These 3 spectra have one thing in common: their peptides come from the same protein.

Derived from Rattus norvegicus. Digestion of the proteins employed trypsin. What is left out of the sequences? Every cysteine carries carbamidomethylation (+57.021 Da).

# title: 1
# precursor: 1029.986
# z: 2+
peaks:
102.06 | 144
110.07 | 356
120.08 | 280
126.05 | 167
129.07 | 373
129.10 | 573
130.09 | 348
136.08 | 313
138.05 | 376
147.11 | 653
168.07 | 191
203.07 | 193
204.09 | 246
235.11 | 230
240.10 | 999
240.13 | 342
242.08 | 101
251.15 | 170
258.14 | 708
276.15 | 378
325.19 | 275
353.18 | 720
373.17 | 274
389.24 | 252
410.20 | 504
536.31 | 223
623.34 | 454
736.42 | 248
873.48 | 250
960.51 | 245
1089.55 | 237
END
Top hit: [-17.0265]-QQLGSDSGDVESHLSFLEK
ID confidence: 99%
Labelled peaks:
Imm-E	102.06
Imm-H	110.07
Imm-F	120.08
y1-H2O	129.10
y1-NH3	130.09
y1	147.11
int(SD)	203.07
int(SF)	235.11
b2	240.10
int(HL)	251.15
y2-H2O	258.14
y2	276.15
a3	325.19
b3	353.18
int(LGSD)	373.17
y3	389.24
b4	410.20
y4	536.31
y5	623.34
y6	736.42
y7	873.48
y8	960.51
y9	1089.55

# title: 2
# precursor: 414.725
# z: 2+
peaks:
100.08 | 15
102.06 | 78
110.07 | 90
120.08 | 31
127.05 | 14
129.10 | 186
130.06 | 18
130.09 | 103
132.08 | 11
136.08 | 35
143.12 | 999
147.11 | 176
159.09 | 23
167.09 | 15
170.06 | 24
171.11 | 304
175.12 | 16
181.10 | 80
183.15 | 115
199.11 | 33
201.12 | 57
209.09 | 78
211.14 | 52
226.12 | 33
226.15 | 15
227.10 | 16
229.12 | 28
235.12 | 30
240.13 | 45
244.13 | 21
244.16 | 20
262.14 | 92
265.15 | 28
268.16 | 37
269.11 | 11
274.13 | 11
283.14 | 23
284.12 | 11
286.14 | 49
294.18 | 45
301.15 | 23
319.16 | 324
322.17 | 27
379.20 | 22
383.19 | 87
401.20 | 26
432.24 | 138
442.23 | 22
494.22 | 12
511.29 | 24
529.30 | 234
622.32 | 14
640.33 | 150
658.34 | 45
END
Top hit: AVEPLGDK
ID confidence: 99%
Labelled peaks:
Imm-E	102.06
y1-H2O	129.10
y1-NH3	130.09
a2	143.12
y1	147.11
b2	171.11
int(PL-CO)	183.15
int(EP-CO)	199.11
int(VE-CO)	201.12
int(EP-H2O)	209.09
int(PL)	211.14
int(EP)	227.10
int(VE)	229.12
y2-H2O	244.13
y2	262.14
y5²⁺	265.15
int(PLG)	268.16
int(LGD)	286.14
y3-H2O	301.15
y3	319.16
b4-H2O	379.20
int(PLGD)	383.19
y4	432.24
y5-H2O	511.29
y5	529.30
y6-H2O	640.33
y6	658.34

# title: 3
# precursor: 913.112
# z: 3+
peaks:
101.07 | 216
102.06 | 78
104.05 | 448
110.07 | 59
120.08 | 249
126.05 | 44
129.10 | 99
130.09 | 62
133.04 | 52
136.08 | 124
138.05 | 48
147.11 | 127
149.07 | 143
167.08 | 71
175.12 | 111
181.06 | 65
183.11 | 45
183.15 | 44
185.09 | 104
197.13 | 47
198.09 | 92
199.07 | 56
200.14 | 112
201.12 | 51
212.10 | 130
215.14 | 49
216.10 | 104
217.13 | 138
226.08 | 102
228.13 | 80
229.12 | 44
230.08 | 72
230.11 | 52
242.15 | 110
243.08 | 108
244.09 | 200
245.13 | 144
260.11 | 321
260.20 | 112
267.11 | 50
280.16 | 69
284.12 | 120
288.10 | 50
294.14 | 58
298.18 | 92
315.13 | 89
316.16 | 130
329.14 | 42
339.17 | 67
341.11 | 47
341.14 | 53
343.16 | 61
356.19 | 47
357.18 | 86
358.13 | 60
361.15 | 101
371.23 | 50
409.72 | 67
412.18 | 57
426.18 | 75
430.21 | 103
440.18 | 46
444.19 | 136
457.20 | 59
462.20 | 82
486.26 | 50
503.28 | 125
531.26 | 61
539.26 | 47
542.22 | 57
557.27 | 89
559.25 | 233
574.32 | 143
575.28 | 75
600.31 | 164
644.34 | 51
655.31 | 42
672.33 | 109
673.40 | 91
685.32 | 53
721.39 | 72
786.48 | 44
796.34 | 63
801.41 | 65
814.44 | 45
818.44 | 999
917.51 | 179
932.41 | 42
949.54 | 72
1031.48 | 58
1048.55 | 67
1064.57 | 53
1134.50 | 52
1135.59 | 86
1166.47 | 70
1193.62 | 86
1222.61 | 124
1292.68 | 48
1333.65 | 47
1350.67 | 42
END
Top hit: MQTTIQDNVENLQSSMVPFANELK
ID confidence: 99%
Labelled peaks:
Imm-Q	101.07
Imm-E	102.06
Imm-M	104.05
Imm-F	120.08
y1-H2O	129.10
y1-NH3	130.09
y1	147.11
int(VP)	197.13
int(QS-H2O)	198.09
int(NL-CO)	200.14
int(VE-CO)	201.12
int(QT-H2O)	212.10
int(TI)	215.14
int(QS)	216.10
int(PF-CO)	217.13
int(NL)	228.13
int(VE)	229.12
int(DN)	230.08
int(QT)	230.11
int(IQ)	242.15
b2-NH3	243.08
int(QD)	244.09
int(PF)	245.13
b2	260.11
y2	260.20
int(ANE)	315.13
int(PFA)	316.16
int(DNV)	329.14
int(NVE)	343.16
int(NLQ)	356.19
int(IQD)	357.18
int(QDN)	358.13
b3	361.15
y3-H2O	371.23
y7²⁺	409.72
int(PFAN)	430.21
b4-H2O	444.19
int(QDNV)	457.20
b4	462.20
y4-NH3	486.26
y4	503.28
b5-H2O	557.27
int(PFANE)	559.25
y5	574.32
b5	575.28
int(PFANEL)	672.33
y6	721.39
y7-NH3	801.41
y7	818.44
y8	917.51
b8	932.41
b9	1031.48
y9	1048.55
y11	1222.61
y12-NH3	1333.65
y12	1350.67

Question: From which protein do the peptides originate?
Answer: Apolipoprotein A-IV (Apoa4, P02651).

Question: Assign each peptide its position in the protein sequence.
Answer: MQTTIQDNVENLQSSMVPFANELK (164-187), AVEPLGDK (306-313), QQLGSDSGDVESHLSFLEK (327-345).

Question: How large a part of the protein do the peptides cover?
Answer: 13% (51 of 391 residues).